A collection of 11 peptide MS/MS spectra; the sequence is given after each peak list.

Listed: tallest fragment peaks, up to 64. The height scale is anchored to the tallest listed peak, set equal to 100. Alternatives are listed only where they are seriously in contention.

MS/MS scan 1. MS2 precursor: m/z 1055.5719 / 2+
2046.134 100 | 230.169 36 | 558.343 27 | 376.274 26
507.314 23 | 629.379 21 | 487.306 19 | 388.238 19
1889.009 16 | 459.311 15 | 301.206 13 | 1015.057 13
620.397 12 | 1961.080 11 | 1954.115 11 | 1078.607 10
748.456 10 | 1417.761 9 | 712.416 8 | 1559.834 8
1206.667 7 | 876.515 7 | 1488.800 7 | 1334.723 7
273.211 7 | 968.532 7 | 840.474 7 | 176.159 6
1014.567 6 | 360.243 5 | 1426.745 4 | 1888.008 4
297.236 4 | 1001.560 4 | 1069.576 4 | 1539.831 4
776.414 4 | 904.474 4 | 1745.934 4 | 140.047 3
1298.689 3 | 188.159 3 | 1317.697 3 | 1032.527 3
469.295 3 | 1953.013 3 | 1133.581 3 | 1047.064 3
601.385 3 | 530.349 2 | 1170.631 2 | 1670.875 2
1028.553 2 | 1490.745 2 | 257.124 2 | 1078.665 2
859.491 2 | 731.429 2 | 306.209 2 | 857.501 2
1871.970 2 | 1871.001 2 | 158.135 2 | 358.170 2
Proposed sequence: [TMT6plex]-ASVAAM[Oxidation]QQTTQQIMK[TMT6plex] - almost certain
Theoretical neutral mass: 2109.1328 Da
Bond coverage: 14 of 14
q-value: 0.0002
Taxon: Nematostella vectensis
What each peak is: 230.169 is cleaved tag, 257.124 is internal QQ, 273.211 is a_1+, 301.206 is b_1+, 358.170 is internal QQT, 360.243 is a_2+, 376.274 is y_1+, 388.238 is b_2+, 459.311 is a_3+, 469.295 is b_3-H2O+, 487.306 is b_3+, 507.314 is y_2+, 530.349 is a_4+, 558.343 is b_4+, 601.385 is a_5+, 620.397 is y_3+, 629.379 is b_5+, 712.416 is b_6-CH4SO+, 731.429 is y_4-NH3+, 748.456 is y_4+, 776.414 is b_6+, 840.474 is b_7-CH4SO+, 859.491 is y_5-NH3+, 876.515 is y_5+, 904.474 is b_7+, 968.532 is b_8-CH4SO+, 1032.527 is b_8+, 1047.064 is parent-NH3++, 1069.576 is b_9-CH4SO+, 1078.607 is y_7+, 1133.581 is b_9+, 1170.631 is b_10-CH4SO+, 1206.667 is y_8+, 1298.689 is b_11-CH4SO+, 1317.697 is y_9-NH3+, 1334.723 is y_9+, 1417.761 is y_10-CH4SO+, 1426.745 is b_12-CH4SO+, 1488.800 is y_11-CH4SO+, 1490.745 is b_12+, 1539.831 is b_13-CH4SO+, 1559.834 is y_12-CH4SO+, 1670.875 is b_14-CH4SO+, 1745.934 is y_14-CH4SO+

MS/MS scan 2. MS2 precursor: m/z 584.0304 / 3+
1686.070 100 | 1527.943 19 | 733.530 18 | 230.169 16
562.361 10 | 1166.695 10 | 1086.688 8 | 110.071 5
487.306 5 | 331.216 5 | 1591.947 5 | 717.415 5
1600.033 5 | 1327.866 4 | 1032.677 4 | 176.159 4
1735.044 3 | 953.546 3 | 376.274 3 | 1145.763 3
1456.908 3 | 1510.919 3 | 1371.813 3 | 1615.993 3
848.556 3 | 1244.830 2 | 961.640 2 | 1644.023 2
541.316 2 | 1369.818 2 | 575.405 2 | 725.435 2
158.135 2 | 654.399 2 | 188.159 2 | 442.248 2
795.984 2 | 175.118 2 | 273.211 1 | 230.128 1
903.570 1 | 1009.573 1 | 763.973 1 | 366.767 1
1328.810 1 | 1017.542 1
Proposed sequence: [TMT6plex]-EM[Oxidation]VLAIDK[TMT6plex]K[TMT6plex] - highly likely
Theoretical neutral mass: 1749.0679 Da
Bond coverage: 7 of 8
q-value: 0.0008
Taxon: Nematostella vectensis
What each peak is: 230.169 is cleaved tag, 331.216 is a_1+, 376.274 is y_1+, 442.248 is b_2-CH4SO+, 541.316 is b_3-CH4SO+, 654.399 is b_4-CH4SO+, 725.435 is b_5-CH4SO+, 733.530 is y_2+, 848.556 is y_3+, 953.546 is b_7-CH4SO+, 961.640 is y_4+, 1017.542 is b_7+, 1032.677 is y_5+, 1145.763 is y_6+, 1244.830 is y_7+, 1327.866 is y_8-CH4SO+

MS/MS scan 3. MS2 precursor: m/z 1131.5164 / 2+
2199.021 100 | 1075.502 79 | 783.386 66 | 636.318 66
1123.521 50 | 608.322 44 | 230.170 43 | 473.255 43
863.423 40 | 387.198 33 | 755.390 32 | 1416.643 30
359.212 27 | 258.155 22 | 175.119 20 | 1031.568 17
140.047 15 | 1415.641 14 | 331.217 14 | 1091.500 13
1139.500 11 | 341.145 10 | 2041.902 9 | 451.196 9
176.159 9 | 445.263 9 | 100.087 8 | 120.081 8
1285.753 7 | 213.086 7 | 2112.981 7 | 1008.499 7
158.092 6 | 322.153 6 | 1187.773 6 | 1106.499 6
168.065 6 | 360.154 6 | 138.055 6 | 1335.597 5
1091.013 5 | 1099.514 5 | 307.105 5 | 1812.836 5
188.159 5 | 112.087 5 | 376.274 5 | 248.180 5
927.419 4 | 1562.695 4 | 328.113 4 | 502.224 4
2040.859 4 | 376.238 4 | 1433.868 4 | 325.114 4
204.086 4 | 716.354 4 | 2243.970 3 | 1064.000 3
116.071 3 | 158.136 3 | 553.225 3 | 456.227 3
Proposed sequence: [TMT6plex]-ENYFPQDPDFITDEM[Oxidation]R - almost certain
Theoretical neutral mass: 2261.0150 Da
Bond coverage: 10 of 15
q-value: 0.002
Taxon: Nematostella vectensis
What each peak is: 112.087 is immonium R-NH3, 120.081 is immonium F, 158.092 is y_1-NH3+, 175.119 is y_1+, 213.086 is internal DP, 230.170 is cleaved tag, 258.155 is y_2-CH4SO+, 322.153 is y_2+, 328.113 is internal DPD, 331.217 is a_1+, 341.145 is internal PQD, 359.212 is b_1+, 360.154 is internal PDF, 387.198 is y_3-CH4SO+, 445.263 is a_2+, 451.196 is y_3+, 456.227 is b_2-NH3+, 473.255 is b_2+, 502.224 is y_4-CH4SO+, 553.225 is internal PQDPD, 608.322 is a_3+, 636.318 is b_3+, 716.354 is y_6-CH4SO+, 755.390 is a_4+, 783.386 is b_4+, 863.423 is y_7-CH4SO+, 927.419 is y_7+, 1008.499 is b_6+, 1075.502 is y_9-CH4SO+, 1099.514 is parent-CH4SO++, 1106.499 is b_7-NH3+, 1123.521 is b_7+, 1139.500 is y_9+, 1335.597 is b_9+, 1415.641 is y_12-CH4SO+

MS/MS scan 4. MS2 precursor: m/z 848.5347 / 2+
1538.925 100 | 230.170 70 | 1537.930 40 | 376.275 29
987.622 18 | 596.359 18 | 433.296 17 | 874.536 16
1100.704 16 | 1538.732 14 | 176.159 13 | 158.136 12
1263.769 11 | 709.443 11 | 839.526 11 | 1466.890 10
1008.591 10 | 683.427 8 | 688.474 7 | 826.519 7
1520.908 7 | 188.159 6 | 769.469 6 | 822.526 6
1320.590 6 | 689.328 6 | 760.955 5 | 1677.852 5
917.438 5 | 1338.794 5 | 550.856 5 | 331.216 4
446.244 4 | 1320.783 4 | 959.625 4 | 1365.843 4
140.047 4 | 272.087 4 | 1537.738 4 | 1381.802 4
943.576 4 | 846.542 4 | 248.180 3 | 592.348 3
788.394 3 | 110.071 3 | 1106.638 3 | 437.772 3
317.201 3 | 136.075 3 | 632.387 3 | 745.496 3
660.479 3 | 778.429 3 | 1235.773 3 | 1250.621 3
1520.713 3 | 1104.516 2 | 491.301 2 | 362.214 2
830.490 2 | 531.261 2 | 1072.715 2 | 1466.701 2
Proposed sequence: [TMT6plex]-TK[TMT6plex]GEIIYGK[TMT6plex] - almost certain
Theoretical neutral mass: 1695.0539 Da
Bond coverage: 8 of 8
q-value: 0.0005
Taxon: Nematostella vectensis
What each peak is: 136.075 is immonium Y, 230.170 is cleaved tag, 331.216 is b_1+, 376.275 is y_1+, 433.296 is y_2+, 437.772 is b_4++, 550.856 is b_6++, 596.359 is y_3+, 632.387 is b_7++, 660.479 is a_2+, 683.427 is y_8++, 688.474 is b_2+, 709.443 is y_4+, 745.496 is b_3+, 822.526 is y_5+, 839.526 is parent-H2O++, 846.542 is a_4+, 874.536 is b_4+, 959.625 is a_5+, 987.622 is b_5+, 1008.591 is y_7+, 1072.715 is a_6+, 1100.704 is b_6+, 1235.773 is a_7+, 1263.769 is b_7+, 1320.783 is b_8+, 1365.843 is y_8+

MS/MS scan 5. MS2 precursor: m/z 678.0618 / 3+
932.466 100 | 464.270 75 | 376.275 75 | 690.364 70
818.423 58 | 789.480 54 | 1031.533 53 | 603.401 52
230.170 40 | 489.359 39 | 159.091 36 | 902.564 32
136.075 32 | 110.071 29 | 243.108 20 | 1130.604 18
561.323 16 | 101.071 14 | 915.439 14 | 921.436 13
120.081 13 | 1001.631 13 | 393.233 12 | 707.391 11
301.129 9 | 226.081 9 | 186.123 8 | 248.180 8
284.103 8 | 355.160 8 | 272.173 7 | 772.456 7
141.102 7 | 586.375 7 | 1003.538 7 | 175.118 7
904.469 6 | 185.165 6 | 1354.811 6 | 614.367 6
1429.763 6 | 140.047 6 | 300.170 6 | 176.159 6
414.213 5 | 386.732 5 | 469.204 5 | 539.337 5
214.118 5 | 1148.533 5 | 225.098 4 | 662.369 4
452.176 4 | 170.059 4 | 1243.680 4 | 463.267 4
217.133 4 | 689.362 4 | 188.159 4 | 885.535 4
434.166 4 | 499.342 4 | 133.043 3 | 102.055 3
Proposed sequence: [TMT6plex]-YAPEQNVVIWNIK[TMT6plex] - almost certain
Theoretical neutral mass: 2031.1559 Da
Bond coverage: 12 of 12
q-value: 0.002
Taxon: Nematostella vectensis
What each peak is: 101.071 is immonium Q, 102.055 is immonium E, 136.075 is immonium Y, 159.091 is immonium W, 186.123 is internal NV-CO, 214.118 is internal NV, 230.170 is cleaved tag, 243.108 is internal QN, 272.173 is internal IW-CO, 300.170 is internal IW, 301.129 is internal WN, 355.160 is internal PEQ, 376.275 is y_1+, 386.732 is y_4-NH3++, 393.233 is b_1+, 414.213 is internal IWN, 464.270 is b_2+, 469.204 is internal PEQN, 489.359 is y_2+, 561.323 is b_3+, 586.375 is y_3-NH3+, 603.401 is y_3+, 662.369 is a_4+, 690.364 is b_4+, 772.456 is y_4-NH3+, 789.480 is y_4+, 818.423 is b_5+, 885.535 is y_5-NH3+, 902.564 is y_5+, 904.469 is a_6+, 915.439 is b_6-NH3+, 932.466 is b_6+, 1001.631 is y_6+, 1003.538 is a_7+, 1031.533 is b_7+, 1130.604 is b_8+, 1243.680 is b_9+, 1429.763 is b_10+

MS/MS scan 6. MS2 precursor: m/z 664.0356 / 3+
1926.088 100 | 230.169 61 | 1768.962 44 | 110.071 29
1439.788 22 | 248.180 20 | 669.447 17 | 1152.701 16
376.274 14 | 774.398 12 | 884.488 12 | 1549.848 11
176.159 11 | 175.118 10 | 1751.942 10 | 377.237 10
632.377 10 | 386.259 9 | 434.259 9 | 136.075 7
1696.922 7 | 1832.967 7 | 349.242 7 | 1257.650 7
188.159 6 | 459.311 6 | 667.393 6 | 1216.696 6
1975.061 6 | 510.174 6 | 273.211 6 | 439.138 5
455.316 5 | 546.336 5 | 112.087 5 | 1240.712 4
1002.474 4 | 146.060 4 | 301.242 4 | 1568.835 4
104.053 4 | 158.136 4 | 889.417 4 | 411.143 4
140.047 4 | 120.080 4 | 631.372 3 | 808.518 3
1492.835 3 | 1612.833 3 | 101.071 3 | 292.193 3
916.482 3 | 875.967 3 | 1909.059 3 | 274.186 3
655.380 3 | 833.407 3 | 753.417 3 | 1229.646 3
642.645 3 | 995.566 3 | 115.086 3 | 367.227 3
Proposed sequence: [TMT6plex]-FGPQDNNVRPIM[Oxidation]K[TMT6plex] - highly likely
Theoretical neutral mass: 1989.0872 Da
Bond coverage: 6 of 12
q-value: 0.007
Taxon: Nematostella vectensis
What each peak is: 101.071 is immonium Q, 104.053 is immonium M, 112.087 is immonium R-NH3, 120.080 is immonium F, 230.169 is cleaved tag, 349.242 is a_1+, 367.227 is y_4++, 376.274 is y_1+, 377.237 is b_1+, 434.259 is b_2+, 459.311 is y_2-CH4SO+, 669.447 is y_4-CH4SO+, 774.398 is b_5+, 1002.474 is b_7+, 1152.701 is y_8-CH4SO+, 1216.696 is y_8+, 1257.650 is b_9+, 1492.835 is y_11-CH4SO+

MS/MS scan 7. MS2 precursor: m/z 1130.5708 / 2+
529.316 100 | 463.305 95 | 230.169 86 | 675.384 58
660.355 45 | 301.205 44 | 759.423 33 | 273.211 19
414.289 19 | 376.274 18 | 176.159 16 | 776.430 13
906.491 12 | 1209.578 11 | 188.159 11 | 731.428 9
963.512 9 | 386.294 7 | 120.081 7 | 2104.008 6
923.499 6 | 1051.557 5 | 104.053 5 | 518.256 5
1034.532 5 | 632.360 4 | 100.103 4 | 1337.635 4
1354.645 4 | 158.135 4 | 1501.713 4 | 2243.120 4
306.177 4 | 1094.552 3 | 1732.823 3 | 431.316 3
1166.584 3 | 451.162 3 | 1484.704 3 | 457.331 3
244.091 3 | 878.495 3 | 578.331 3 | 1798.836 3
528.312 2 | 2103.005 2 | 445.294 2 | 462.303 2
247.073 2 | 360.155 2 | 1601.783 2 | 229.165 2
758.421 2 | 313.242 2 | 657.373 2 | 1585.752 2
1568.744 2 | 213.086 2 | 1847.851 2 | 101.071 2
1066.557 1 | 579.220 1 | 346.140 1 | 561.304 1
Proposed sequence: [TMT6plex]-ALDMVFGMDQFTPDSK[TMT6plex] - almost certain
Theoretical neutral mass: 2259.1321 Da
Bond coverage: 15 of 15
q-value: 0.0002
Taxon: Nematostella vectensis
What each peak is: 101.071 is immonium Q, 104.053 is immonium M, 120.081 is immonium F, 213.086 is internal PD, 230.169 is cleaved tag, 244.091 is internal DQ, 247.073 is internal DM, 273.211 is a_1+, 301.205 is b_1+, 346.140 is internal DMV, 360.155 is internal LDM, 376.274 is y_1+, 386.294 is a_2+, 414.289 is b_2+, 445.294 is y_2-H2O+, 451.162 is internal FGMD, 463.305 is y_2+, 529.316 is b_3+, 561.304 is y_3-NH3+, 578.331 is y_3+, 632.360 is a_4+, 657.373 is y_4-H2O+, 660.355 is b_4+, 675.384 is y_4+, 731.428 is a_5+, 758.421 is y_5-H2O+, 759.423 is b_5+, 776.430 is y_5+, 878.495 is a_6+, 906.491 is b_6+, 923.499 is y_6+, 963.512 is b_7+, 1034.532 is y_7-NH3+, 1051.557 is y_7+, 1066.557 is a_8+, 1094.552 is b_8+, 1166.584 is y_8+, 1209.578 is b_9+, 1337.635 is b_10+, 1354.645 is y_10+, 1484.704 is b_11+, 1501.713 is y_11+, 1585.752 is b_12+

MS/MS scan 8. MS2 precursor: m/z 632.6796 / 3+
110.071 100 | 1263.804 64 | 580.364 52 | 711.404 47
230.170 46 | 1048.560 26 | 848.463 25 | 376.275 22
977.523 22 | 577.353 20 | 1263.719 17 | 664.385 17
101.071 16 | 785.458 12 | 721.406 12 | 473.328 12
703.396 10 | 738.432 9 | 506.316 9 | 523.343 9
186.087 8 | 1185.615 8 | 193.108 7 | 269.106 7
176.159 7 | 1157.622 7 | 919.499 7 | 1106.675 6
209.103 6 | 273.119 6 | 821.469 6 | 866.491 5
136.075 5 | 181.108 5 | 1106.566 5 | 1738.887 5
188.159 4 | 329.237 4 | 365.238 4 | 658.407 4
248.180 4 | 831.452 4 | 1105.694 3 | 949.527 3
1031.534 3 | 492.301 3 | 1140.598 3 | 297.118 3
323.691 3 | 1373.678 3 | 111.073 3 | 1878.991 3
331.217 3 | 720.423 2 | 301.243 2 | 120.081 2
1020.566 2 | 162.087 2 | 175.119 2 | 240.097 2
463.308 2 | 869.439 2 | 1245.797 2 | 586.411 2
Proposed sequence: [TMT6plex]-YLASGQQAHMGFK[TMT6plex] - almost certain
Theoretical neutral mass: 1895.0129 Da
Bond coverage: 10 of 12
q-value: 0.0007
Taxon: Nematostella vectensis
What each peak is: 101.071 is immonium Q, 110.071 is immonium H, 111.073 is immonium H M+1, 120.081 is immonium F, 136.075 is immonium Y, 181.108 is internal AH-CO, 186.087 is internal GQ, 209.103 is internal AH, 230.170 is cleaved tag, 269.106 is internal HM, 273.119 is internal SGQ, 365.238 is a_1+, 376.275 is y_1+, 506.316 is b_2+, 523.343 is y_2+, 577.353 is b_3+, 580.364 is y_3+, 664.385 is b_4+, 703.396 is b_5-H2O+, 711.404 is y_4+, 721.406 is b_5+, 831.452 is b_6-H2O+, 848.463 is y_5+, 919.499 is y_6+, 949.527 is a_7+, 977.523 is b_7+, 1020.566 is a_8+, 1031.534 is b_8-NH3+, 1048.560 is b_8+, 1157.622 is a_9+, 1185.615 is b_9+, 1373.678 is b_11+

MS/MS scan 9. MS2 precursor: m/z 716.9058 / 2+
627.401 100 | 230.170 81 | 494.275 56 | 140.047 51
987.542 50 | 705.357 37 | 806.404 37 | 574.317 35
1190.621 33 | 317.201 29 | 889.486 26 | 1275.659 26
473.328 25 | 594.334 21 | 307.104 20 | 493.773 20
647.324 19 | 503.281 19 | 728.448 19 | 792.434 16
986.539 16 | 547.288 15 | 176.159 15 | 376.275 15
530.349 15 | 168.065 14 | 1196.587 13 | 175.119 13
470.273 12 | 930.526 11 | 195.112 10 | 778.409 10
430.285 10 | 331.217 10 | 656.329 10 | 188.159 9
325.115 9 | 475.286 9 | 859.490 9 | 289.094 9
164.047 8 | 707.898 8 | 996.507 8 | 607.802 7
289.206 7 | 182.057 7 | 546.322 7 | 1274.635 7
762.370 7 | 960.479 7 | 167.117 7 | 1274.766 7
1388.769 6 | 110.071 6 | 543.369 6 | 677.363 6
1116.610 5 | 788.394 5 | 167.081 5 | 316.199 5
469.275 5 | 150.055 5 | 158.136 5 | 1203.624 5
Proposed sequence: [TMT6plex]-SWAMTPGPK[TMT6plex] - almost certain
Theoretical neutral mass: 1431.7950 Da
Bond coverage: 8 of 8
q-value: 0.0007
Taxon: Nematostella vectensis
What each peak is: 230.170 is cleaved tag, 289.206 is a_1+, 317.201 is b_1+, 376.275 is y_1+, 473.328 is y_2+, 475.286 is a_2+, 503.281 is b_2+, 530.349 is y_3+, 546.322 is a_3+, 574.317 is b_3+, 627.401 is y_4+, 677.363 is a_4+, 705.357 is b_4+, 707.898 is parent-H2O++, 728.448 is y_5+, 778.409 is a_5+, 788.394 is b_5-H2O+, 806.404 is b_5+, 859.490 is y_6+, 930.526 is y_7+, 960.479 is b_7+, 1116.610 is y_8+

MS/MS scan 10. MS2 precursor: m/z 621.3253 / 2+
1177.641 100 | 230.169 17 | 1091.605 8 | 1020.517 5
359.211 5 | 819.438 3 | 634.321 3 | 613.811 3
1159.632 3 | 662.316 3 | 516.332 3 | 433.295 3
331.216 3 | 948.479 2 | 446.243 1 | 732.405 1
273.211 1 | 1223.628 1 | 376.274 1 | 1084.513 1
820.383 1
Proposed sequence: [TMT6plex]-ESSEM[Oxidation]GK[TMT6plex] - highly likely
Theoretical neutral mass: 1240.6375 Da
Bond coverage: 5 of 6
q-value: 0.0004
What each peak is: 230.169 is cleaved tag, 331.216 is a_1+, 359.211 is b_1+, 376.274 is y_1+, 433.295 is y_2+, 446.243 is b_2+, 516.332 is y_3-CH4SO+, 634.321 is a_4+, 662.316 is b_4+, 732.405 is y_5-CH4SO+, 819.438 is y_6-CH4SO+

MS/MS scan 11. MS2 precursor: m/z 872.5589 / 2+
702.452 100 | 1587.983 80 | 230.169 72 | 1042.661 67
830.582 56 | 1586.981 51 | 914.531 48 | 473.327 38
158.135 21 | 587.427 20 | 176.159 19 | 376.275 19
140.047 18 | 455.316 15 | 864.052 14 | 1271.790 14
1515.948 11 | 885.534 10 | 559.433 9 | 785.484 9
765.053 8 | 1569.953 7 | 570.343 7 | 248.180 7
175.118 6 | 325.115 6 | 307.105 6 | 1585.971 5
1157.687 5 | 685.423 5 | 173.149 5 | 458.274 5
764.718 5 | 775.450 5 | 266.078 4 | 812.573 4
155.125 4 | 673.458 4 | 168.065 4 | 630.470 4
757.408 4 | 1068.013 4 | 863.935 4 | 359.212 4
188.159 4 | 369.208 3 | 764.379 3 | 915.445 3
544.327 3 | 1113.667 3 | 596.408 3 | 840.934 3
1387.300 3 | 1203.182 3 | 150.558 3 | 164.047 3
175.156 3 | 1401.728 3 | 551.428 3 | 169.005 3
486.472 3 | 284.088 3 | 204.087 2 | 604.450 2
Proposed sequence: [TMT6plex]-K[TMT6plex]DPDK[TMT6plex]PK[TMT6plex] - highly likely
Theoretical neutral mass: 1743.1066 Da
Bond coverage: 5 of 6
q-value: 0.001
Taxon: Nematostella vectensis
What each peak is: 230.169 is cleaved tag, 376.275 is y_1+, 455.316 is y_2-H2O+, 473.327 is y_2+, 559.433 is a_1+, 570.343 is y_6-H2O++, 587.427 is b_1+, 685.423 is b_2-NH3+, 702.452 is b_2+, 812.573 is y_3-H2O+, 830.582 is y_3+, 864.052 is parent-NH3++, 914.531 is b_4+, 1042.661 is y_5+, 1157.687 is y_6+, 1271.790 is b_5+

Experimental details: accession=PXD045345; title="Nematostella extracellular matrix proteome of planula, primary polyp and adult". The specimen is from Nematostella vectensis. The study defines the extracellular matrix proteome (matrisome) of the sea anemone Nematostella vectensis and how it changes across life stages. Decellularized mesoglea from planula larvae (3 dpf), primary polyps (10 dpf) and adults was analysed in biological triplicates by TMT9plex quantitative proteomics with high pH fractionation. Protease for the digest: trypsin. Instrument = Q Exactive.